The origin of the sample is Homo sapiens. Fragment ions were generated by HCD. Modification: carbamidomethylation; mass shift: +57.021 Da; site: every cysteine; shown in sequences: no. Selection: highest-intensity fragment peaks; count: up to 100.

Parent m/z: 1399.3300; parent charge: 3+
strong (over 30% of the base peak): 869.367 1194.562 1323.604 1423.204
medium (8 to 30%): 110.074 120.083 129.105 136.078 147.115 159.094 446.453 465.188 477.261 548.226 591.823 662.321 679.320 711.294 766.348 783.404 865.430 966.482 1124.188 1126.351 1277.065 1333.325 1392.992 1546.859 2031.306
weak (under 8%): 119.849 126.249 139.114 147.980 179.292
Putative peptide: YWTYQGSFTTPPCEECIVWLLLKEPMTVSSDQMAK (low)
Interpreted peaks: F immonium (120.08), y1-H2O (129.11), Y immonium (136.08), y1 (147.12), W immonium (159.09), y4 (477.26), y6 (679.32), y7 (766.35), b7-NH3 (869.37), y11 (1194.56), y12 (1323.60)